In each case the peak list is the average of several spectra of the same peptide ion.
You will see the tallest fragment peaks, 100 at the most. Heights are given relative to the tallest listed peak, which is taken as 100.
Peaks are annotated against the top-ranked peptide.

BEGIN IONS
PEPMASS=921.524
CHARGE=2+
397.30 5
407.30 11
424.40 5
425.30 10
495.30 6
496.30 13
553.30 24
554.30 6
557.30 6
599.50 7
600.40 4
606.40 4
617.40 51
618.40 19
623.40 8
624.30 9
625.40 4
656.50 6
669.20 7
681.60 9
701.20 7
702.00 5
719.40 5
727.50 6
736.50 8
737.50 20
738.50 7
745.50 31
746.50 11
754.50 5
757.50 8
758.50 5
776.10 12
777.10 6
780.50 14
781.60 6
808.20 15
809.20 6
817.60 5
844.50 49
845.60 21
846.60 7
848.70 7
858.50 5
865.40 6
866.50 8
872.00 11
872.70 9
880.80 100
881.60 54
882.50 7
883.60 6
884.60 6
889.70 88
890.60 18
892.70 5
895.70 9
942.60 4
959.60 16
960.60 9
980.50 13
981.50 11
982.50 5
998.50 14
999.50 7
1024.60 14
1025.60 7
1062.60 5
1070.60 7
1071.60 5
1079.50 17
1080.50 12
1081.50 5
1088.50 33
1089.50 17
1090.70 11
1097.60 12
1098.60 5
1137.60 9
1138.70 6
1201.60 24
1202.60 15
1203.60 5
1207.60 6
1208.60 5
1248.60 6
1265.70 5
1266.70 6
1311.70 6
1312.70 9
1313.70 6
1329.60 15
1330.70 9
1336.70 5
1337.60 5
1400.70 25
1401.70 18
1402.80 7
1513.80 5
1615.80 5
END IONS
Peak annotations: 407.30 -> y3; 617.40 -> y5; 745.50 -> y6; 844.50 -> y7; 959.60 -> y8; 1088.50 -> y9; 1201.60 -> y10; 1329.60 -> y11; 1400.70 -> y12; 1513.80 -> y13; 757.50 -> y13^2+; 808.20 -> y14^2+; 754.50 -> b7; 998.50 -> b9; 1097.60 -> b10; 727.50 -> y6-H2O; 942.60 -> y8-NH3; 1070.60 -> y9-H2O; 1311.70 -> y11-H2O; 1312.70 -> y11-NH3; 425.30 -> b4-NH3; 495.30 -> b5-H2O; 496.30 -> b5-NH3; 623.40 -> b6-H2O; 624.30 -> b6-NH3; 736.50 -> b7-H2O; 737.50 -> b7-NH3; 865.40 -> b8-H2O; 866.50 -> b8-NH3; 980.50 -> b9-H2O; 1079.50 -> b10-H2O; 1207.60 -> b11-H2O; 618.40 -> y5 isotope; 625.40 -> b6-NH3 isotope; 738.50 -> b7-NH3 isotope; 746.50 -> y6 isotope; 845.60 -> y7 isotope; 960.60 -> y8 isotope; 999.50 -> b9 isotope; 1089.50 -> y9 isotope; 1098.60 -> b10 isotope; 1202.60 -> y10 isotope; 1313.70 -> y11-NH3 isotope; 1330.70 -> y11 isotope; 1401.70 -> y12 isotope
Best match: QVTIAQLEDVKPLLM(+15.99)K, 0.99
Molecular formula: C82H144N20O25S
Calculated mass: 1841.0332 Da
Intensity explained: 50%
Source protein: High-affinity zinc uptake system protein ZnuA (znuA, P39172)
Stretches of unproven order: Q1-V2, P12-L13, L14-K16

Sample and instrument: The analysed material came from Escherichia coli. Fragmentation technique: CID. The fragment scans are low resolution (about ±0.5 m/z).